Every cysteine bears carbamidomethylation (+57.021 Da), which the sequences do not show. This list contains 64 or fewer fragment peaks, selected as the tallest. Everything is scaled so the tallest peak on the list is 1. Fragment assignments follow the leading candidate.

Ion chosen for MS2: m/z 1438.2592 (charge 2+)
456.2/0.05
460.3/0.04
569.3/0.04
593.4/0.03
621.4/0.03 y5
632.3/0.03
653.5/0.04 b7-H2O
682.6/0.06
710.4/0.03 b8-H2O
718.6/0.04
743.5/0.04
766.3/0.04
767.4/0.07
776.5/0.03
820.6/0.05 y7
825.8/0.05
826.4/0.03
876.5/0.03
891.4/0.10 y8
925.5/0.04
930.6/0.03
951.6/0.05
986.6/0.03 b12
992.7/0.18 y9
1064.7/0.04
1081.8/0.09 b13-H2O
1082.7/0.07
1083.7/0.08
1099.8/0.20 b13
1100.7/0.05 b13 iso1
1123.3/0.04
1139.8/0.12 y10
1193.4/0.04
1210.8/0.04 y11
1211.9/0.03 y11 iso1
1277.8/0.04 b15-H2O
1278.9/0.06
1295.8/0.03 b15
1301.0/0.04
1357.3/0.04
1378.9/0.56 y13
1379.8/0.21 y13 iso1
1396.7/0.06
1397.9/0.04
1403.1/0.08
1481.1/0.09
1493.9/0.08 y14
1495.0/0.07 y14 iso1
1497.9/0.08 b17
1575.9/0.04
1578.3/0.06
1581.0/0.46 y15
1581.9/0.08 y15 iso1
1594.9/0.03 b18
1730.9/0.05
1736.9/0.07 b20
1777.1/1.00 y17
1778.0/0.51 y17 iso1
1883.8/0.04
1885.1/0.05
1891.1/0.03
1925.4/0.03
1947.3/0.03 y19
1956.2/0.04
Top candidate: SNTVVLGGGGSGLPVSDPAAFTAQALSVFR, 0.90
Modifications: none | Formula: C127H203N35O41 | Calculated mass: 2874.4876 Da | Share of listed intensity explained: 71% | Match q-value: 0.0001 | Species: Trypanosoma brucei | Precursor neutral mass: 2874.504 Da | Stretches of unproven order: S1-S11, P14-V15, Q24-A25, L26-R30

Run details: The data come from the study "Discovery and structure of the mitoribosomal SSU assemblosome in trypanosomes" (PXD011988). The sample was sourced from Trypanosoma brucei brucei TREU927. The protease used was trypsin. The peptides were measured on LTQ Orbitrap Elite. MS2 resolution: low (0.5 m/z tolerance).